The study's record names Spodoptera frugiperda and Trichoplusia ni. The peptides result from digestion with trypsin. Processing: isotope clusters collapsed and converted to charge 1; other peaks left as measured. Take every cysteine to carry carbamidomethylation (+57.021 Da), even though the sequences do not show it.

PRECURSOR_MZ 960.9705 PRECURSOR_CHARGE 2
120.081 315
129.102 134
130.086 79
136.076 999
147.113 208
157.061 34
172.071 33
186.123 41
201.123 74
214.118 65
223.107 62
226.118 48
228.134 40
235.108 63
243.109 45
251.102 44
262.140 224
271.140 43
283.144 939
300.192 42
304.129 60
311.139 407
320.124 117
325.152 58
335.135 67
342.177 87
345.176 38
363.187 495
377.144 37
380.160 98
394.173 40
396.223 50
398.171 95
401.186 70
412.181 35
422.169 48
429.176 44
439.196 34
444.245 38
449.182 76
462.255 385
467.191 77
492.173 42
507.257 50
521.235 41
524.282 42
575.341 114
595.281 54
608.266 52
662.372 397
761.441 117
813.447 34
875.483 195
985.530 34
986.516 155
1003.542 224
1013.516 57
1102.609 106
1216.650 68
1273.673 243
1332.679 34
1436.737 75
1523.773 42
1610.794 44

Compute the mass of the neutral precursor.
Mass (neutral) 1919.926 Da, computed as (m/z − 1.00728) × 2.

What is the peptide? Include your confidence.
1. YFSSYGNVQNVSIVTDK - high, 99%

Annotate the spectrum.
147.11: y1
262.14: y2
363.19: y3
462.26: y4
575.34: y5
662.37: y6
761.44: y7
875.48: y8
1003.54: y9
1102.61: y10
1216.65: y11
1273.67: y12
1436.74: y13
1523.77: y14
1610.79: y15
311.14: b2
398.17: b3
129.10: y1-H2O
130.09: y1-NH3
345.18: y3-H2O
444.25: y4-H2O
985.53: y9-H2O
986.52: y9-NH3
380.16: b3-H2O
467.19: b4-H2O
283.14: a2
172.07: GN internal
186.12: NV-CO internal
201.12: SI internal
214.12: NV internal
223.11: SY-CO internal
228.13: VQ internal
235.11: FS internal
243.11: QN internal
251.10: SY internal
271.14: GNV internal
300.19: VSI internal
335.14: YGN internal
342.18: NVQ internal
422.17: SYGN internal
120.08: imm(F)
136.08: imm(Y)